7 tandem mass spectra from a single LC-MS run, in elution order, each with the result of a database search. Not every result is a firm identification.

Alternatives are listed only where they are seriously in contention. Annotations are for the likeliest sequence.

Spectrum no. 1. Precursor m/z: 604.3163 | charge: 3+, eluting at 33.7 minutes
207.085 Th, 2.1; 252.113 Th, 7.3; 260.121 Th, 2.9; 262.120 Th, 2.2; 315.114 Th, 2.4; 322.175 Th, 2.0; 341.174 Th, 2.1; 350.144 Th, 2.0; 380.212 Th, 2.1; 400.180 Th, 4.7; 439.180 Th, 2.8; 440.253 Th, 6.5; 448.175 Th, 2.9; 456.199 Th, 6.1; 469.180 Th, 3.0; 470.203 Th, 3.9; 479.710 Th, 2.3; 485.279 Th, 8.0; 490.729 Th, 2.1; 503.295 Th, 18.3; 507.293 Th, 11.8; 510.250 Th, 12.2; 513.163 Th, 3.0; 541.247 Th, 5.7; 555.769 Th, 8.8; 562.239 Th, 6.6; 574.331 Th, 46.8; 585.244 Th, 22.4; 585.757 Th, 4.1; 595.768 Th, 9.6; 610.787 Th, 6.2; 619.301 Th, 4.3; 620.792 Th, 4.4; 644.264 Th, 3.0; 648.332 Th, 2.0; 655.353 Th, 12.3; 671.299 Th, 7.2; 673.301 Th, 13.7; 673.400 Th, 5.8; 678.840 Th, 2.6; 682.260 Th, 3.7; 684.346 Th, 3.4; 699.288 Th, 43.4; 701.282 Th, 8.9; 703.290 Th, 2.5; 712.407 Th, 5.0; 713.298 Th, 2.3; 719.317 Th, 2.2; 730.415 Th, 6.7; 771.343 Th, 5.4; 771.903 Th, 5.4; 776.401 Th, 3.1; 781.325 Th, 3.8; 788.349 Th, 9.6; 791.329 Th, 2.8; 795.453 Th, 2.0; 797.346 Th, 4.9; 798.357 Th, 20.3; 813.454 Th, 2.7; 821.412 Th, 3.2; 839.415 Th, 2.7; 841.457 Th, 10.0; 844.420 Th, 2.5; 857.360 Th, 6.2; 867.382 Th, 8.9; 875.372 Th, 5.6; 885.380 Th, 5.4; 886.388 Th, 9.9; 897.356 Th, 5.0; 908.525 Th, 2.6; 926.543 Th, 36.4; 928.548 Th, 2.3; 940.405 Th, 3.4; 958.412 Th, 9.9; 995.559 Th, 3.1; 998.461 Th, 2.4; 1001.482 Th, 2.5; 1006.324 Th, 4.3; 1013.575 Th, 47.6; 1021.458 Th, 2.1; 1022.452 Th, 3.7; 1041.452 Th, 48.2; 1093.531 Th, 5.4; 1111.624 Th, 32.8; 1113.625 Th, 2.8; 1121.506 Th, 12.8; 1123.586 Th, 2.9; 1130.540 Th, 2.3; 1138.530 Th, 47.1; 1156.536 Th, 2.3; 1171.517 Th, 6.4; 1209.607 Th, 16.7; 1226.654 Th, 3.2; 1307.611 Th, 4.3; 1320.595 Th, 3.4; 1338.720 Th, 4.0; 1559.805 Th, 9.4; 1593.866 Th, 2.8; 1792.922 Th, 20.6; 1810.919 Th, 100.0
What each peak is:
- y(5), 503.295
- y(6) +A, 574.331
- y(7) +V, 673.400
- y(8) +G, 730.415
- y(9) +T[Dehydrated], 813.454
- y(10) +L, 926.543
- y(11) +S, 1013.575
- y(11)^2, 507.293
- y(16), 1559.805
- b(2) +HN, 252.113
- b(4) +FG, 456.199
- b(5) +E, 585.244
- b(6) +N, 699.288
- b(6)^2, 350.144
- b(7) +V, 798.357
- b(8) +S, 885.380
- b(9) +L, 998.461
- b(10)^2 +T[Dehydrated], 541.247
- b(11) +G, 1138.530
- b(12)^2 +V, 619.301
- y(5)-H2O, 485.279
- y(8)-H2O, 712.407
- y(9)-H2O, 795.453
- y(10)-H2O, 908.525
- y(11)-H2O, 995.559
- y(14)-NH3, 1338.720
- y(16)-NH3^2, 771.903
- b(4)-NH3, 439.180
- b(6)-NH3, 682.260
- b(7)-NH3, 781.325
- b(8)-H2O, 867.382
- b(9)-H2O^2, 490.729
- b(11)-NH3, 1121.506
- b(12)-NH3^2, 610.787
- precursor, 1810.919
- internal NF, 262.120
- internal GENV, 400.180
Best candidate: HNFGENVSLT[Dehydrated]GVAGGTIR
Confidence: fairly confident

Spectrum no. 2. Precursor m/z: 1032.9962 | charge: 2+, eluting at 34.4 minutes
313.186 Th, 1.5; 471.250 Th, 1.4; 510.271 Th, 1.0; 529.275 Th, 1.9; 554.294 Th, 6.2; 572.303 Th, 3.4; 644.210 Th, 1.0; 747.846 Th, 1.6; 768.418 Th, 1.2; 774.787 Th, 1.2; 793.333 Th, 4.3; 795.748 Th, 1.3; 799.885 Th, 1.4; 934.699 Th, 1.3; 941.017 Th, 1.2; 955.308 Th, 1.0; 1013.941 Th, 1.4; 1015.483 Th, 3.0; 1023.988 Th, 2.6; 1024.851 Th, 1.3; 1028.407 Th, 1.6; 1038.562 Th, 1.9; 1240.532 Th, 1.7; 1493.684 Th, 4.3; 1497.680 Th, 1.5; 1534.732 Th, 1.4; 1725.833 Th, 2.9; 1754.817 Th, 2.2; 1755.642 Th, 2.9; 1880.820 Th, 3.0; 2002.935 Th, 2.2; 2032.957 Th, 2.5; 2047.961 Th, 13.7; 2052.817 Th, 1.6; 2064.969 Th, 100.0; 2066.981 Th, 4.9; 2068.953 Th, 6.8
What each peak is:
- y(7), 793.333
- y(11), 1240.532
- y(14) +PGV, 1493.684
- y(18), 1880.820
- b(3) +ALQ, 313.186
- b(5) +GT, 471.250
- b(6) +T, 572.303
- b(11), 1038.562
- b(6)-H2O, 554.294
- precursor-H2O^2, 1023.988
- precursor, 2064.969
Best candidate: ALQGTTPGVNVSFNSGNMN[Deamidated]R
Confidence: doubtful
Alternative assignments: ALQGTTPGVNVSFNSGN[Deamidated]MNR [doubtful]; ALQGTTPGVNVSFN[Deamidated]SGNMNR [doubtful]

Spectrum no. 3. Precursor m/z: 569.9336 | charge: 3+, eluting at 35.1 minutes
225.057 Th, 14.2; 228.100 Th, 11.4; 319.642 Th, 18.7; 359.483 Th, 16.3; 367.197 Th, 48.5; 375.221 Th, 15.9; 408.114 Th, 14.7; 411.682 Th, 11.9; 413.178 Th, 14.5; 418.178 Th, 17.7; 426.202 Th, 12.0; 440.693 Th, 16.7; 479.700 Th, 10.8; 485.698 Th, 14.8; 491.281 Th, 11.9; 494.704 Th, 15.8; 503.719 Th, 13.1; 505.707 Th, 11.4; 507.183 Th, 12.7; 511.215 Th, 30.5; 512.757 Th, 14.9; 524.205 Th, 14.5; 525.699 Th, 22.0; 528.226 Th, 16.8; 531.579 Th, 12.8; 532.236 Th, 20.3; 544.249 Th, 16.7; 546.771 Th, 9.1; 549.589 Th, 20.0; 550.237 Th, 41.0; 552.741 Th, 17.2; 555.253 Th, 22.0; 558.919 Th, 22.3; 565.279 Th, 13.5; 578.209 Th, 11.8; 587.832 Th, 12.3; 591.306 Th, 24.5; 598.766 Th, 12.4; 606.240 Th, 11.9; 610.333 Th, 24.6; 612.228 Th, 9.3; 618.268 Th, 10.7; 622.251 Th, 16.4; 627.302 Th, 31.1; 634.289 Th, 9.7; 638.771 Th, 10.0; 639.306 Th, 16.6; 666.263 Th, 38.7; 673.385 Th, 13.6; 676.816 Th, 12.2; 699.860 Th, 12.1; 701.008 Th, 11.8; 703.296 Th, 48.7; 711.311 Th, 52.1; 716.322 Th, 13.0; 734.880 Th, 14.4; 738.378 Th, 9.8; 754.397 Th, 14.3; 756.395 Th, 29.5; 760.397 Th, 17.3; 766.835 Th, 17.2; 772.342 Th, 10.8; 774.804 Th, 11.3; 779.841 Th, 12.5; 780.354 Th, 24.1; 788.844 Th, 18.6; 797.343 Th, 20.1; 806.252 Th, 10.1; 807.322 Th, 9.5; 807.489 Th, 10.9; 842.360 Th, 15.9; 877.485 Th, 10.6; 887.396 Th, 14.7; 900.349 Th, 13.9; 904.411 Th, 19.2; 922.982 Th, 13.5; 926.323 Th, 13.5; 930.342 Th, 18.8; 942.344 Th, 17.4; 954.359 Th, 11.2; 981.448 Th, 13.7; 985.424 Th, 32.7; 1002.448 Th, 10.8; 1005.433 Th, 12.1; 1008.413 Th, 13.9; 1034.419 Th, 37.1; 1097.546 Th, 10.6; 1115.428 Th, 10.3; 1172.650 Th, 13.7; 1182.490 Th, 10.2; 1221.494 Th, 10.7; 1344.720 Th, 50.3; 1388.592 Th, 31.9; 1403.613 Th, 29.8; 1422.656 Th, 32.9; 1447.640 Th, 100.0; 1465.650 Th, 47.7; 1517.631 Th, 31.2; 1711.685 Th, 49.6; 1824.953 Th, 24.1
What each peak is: nothing assigned
Best candidate: unknown

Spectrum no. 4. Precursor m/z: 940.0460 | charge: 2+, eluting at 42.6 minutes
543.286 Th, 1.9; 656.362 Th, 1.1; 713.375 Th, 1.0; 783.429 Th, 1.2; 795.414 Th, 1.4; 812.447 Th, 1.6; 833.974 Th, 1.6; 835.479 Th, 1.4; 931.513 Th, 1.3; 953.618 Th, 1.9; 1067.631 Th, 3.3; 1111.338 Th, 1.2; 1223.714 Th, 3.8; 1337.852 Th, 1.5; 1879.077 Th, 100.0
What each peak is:
- y(10), 1067.631
- y(12) +GV, 1223.714
- y(15)^2 +NDL, 783.429
- y(16)^2 +T, 833.974
- b(5), 543.286
- b(6) +L, 656.362
- b(7) +G, 713.375
- b(8) +V, 812.447
- b(8)-NH3, 795.414
- precursor-NH3^2, 931.513
- precursor, 1879.077
Best candidate: VLTNDLGVNPAK[Carbamidomethyl]LIAAGR
Confidence: doubtful

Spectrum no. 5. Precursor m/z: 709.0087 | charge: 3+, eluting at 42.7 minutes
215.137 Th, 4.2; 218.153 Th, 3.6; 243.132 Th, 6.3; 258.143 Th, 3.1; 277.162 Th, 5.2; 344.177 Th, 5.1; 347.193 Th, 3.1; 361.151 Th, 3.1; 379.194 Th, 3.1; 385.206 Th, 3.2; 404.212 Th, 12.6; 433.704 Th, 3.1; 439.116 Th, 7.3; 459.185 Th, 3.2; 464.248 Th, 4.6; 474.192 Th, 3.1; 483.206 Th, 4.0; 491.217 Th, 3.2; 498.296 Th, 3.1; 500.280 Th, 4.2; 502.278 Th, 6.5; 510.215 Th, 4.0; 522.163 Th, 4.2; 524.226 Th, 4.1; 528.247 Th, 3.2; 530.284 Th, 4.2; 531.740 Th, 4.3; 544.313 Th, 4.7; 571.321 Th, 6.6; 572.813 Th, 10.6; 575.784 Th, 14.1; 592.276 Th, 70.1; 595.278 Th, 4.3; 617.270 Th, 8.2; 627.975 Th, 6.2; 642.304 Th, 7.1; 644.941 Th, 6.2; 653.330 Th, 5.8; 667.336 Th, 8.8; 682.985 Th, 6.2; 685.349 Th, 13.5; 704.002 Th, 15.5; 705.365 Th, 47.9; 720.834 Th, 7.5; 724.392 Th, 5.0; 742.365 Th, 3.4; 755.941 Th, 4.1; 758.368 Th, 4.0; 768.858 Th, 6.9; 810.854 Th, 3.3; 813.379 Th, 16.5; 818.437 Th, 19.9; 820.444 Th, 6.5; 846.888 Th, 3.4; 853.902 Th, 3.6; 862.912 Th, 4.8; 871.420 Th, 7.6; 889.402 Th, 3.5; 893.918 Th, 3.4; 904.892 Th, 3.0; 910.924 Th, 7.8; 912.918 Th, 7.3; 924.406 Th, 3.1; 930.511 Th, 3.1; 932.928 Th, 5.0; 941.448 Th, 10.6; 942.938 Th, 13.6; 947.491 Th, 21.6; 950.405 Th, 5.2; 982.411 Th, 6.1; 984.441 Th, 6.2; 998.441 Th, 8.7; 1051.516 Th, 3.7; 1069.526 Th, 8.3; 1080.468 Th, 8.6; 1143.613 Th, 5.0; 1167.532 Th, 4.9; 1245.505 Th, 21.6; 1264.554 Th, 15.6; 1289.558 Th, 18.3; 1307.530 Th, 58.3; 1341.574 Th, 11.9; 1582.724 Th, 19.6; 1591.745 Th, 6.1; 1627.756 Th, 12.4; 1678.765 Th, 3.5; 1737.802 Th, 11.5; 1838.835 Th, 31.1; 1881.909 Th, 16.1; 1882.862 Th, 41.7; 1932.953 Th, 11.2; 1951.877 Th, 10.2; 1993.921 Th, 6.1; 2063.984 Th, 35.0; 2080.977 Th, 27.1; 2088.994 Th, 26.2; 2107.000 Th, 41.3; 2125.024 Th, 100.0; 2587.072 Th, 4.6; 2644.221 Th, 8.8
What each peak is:
- y(3) +AEK, 347.193
- y(4) +G, 404.212
- y(6) +GM, 592.276
- y(7) +I, 705.365
- y(8) +I, 818.437
- y(9) +E, 947.491
- y(11) +PV, 1143.613
- y(14)^2 +TGD[Cation:Al], 720.834
- y(16)^2 +AN, 813.379
- y(17)^2 +V, 862.912
- y(19) +TG, 1882.862
- b(2) +IE, 243.132
- b(3) +T, 344.177
- b(5) +GV, 500.280
- b(7) +AN, 685.349
- b(10) +TGD[Cation:Al], 982.411
- y(2)-H2O, 258.143
- y(15)-H2O^2, 768.858
- y(17)-H2O^2, 853.902
- y(19)-H2O^2, 932.928
- y(20)-H2O, 1993.921
- b(7)-H2O, 667.336
- b(13)-H2O, 1289.558
- a(2), 215.137
Best candidate: IETGVANTGDPVEIIGMGAEK and an aluminium ion in place of three protons (+23.958 Da), position not fixed by the fragments
Confidence: fairly confident

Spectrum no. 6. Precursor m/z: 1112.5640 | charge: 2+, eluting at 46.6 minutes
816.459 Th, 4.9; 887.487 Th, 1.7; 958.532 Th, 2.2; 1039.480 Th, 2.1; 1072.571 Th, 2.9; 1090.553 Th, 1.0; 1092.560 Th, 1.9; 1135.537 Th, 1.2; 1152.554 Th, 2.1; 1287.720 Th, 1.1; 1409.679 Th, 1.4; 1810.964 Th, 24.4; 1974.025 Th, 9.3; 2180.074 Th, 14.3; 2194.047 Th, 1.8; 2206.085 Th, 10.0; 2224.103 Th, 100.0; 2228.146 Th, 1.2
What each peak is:
- y(8), 816.459
- y(9) +A, 887.487
- y(10) +A, 958.532
- y(11) +N, 1072.571
- y(18), 1810.964
- y(19) +Y, 1974.025
- b(9), 1039.480
- b(10) +L, 1152.554
- b(10)-NH3, 1135.537
Best candidate: YSYPGIEQTLNAAN[Deamidated]LEAAVAK
Confidence: leaning

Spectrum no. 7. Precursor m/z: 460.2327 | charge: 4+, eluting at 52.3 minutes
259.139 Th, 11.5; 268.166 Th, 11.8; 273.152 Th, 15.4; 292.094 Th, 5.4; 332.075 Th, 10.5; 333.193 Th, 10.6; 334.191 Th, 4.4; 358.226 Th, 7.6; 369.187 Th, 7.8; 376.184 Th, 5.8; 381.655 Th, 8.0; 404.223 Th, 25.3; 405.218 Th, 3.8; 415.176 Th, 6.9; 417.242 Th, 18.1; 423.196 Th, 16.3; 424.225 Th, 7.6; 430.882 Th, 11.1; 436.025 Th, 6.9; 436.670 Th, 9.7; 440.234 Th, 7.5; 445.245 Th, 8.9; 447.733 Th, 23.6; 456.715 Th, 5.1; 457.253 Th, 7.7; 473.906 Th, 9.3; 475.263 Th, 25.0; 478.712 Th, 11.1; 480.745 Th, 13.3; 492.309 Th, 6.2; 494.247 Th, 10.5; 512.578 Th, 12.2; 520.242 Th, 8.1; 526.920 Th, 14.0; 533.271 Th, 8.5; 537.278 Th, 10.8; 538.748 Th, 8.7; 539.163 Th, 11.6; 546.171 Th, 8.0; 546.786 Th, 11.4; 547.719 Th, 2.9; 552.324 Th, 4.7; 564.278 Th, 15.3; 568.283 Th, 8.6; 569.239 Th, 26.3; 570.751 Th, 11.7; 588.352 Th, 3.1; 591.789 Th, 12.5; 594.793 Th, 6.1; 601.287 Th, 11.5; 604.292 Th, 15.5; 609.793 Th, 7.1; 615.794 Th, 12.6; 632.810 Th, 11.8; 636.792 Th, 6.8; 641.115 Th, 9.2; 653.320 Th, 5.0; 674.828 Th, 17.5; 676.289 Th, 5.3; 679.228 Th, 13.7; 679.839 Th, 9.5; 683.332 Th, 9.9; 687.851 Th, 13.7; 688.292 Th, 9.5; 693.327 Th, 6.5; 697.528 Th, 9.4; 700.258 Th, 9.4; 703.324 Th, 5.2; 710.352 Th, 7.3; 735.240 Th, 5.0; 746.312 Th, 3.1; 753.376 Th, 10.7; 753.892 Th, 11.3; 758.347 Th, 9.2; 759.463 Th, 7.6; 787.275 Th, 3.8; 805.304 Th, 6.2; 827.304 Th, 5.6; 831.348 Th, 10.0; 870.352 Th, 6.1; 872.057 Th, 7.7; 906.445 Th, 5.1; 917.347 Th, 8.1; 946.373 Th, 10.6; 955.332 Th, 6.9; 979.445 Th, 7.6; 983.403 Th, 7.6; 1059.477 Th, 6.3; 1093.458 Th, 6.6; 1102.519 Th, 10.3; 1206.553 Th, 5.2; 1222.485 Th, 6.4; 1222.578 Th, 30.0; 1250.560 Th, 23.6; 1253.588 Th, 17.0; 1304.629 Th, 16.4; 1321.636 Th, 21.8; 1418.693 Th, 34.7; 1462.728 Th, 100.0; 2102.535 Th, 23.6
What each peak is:
- y(3) +GTR, 333.193
- y(4) +A, 404.223
- y(5) +A, 475.263
- y(6) +I, 588.352
- y(11)^2, 568.283
- y(12)^2 +E, 632.810
- y(13)^2 +T, 683.332
- y(14) +P, 1462.728
- b(3) +FLD, 376.184
- b(6) +PTE, 703.324
- b(8) +E[Cation:Ca]I, 983.403
- b(11) +PGL, 1250.560
- y(2)-NH3, 259.139
- y(5)-H2O, 457.253
- y(13)-NH3^2, 674.828
- internal IPG, 268.166
Best candidate: FLDPTEEIPGLIAAGTR, carrying a calcium ion in place of two protons (+37.947 Da) at an undetermined site
Confidence: fairly confident

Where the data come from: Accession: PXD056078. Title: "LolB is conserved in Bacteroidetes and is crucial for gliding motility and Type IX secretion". Biological source: Flavobacterium johnsoniae. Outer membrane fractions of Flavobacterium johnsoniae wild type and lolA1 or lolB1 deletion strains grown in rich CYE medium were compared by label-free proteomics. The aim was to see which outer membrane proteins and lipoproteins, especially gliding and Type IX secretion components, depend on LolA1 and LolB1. Protease: trypsin. What were the spectra measured on? timsTOF Pro.